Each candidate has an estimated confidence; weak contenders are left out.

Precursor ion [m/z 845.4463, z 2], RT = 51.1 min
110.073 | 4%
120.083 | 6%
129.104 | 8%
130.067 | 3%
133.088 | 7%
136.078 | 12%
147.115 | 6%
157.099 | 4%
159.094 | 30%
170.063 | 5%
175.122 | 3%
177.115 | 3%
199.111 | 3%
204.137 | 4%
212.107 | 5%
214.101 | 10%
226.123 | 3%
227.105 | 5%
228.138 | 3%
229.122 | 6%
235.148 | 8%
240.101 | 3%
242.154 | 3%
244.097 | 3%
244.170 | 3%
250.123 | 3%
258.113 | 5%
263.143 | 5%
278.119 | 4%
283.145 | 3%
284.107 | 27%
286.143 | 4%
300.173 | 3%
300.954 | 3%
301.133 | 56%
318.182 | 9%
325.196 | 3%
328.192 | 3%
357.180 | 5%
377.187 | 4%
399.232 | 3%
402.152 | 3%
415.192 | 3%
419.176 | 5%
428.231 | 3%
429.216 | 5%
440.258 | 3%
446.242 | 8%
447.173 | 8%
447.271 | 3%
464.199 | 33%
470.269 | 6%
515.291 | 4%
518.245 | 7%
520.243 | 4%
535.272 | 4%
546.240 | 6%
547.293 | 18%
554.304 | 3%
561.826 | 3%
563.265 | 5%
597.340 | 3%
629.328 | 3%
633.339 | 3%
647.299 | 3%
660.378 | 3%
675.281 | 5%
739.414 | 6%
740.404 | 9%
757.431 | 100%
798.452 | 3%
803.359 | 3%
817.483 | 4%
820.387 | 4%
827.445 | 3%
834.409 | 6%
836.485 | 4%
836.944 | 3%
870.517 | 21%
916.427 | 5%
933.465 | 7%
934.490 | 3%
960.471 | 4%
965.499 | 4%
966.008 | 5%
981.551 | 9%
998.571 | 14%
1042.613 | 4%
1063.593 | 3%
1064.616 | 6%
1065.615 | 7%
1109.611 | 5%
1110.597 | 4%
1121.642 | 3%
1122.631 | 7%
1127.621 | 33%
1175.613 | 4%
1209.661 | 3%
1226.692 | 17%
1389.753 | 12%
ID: WNYVEQLPLTQNGK
Confidence: confident
PTMs: none
Theoretical neutral mass: 1688.8522 Da
Bond coverage: 12 of 13
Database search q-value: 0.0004
From protein: D-alanine--D-alanyl carrier protein ligase (dltA, A0AAW8RBK6)
Protein's organism: Carnobacterium divergens
Matched peaks: {"y1-H2O": 129.104, "Y immonium": 136.078, "y1": 147.115, "W immonium": 159.094, "y2": 204.137, "int(VE)": 229.122, "int(YV-CO)": 235.148, "int(EQ-H2O)": 240.101, "int(QL)": 242.154, "int(NY-CO)": 250.123, "int(EQ)": 258.113, "int(YV)": 263.143, "int(NY)": 278.119, "b2-NH3": 284.107, "y3-H2O": 300.173, "b2": 301.133, "y3": 318.182, "int(VEQ)": 357.180, "int(NYV)": 377.187, "y4-H2O": 428.231, "y4-NH3": 429.216, "int(PLTQ)": 440.258, "y4": 446.242, "b3-NH3": 447.173, "b3": 464.199, "int(VEQL)": 470.269, "int(YVEQ)": 520.243, "a4": 535.272, "b4-NH3": 546.240, "y5": 547.293, "int(PLTQN)": 554.304, "b4": 563.265, "y6": 660.378, "b5-NH3": 675.281, "y7-H2O": 739.414, "y7-NH3": 740.404, "y7": 757.431, "y8": 870.517, "b7-NH3": 916.427, "b7": 933.465, "y9-NH3": 981.551, "y9": 998.571, "y10-H2O": 1109.611, "y10-NH3": 1110.597, "y10": 1127.621, "y11-NH3": 1209.661, "y11": 1226.692, "y12": 1389.753}

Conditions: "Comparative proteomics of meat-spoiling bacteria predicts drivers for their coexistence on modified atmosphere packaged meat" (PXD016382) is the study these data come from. Recorded for this sample: material: bacterial cells; medium: meat simulation medium; time: exponential growth phase. Cleaved with trypsin. Instrument = Q Exactive HF-X; fragmentation = HCD.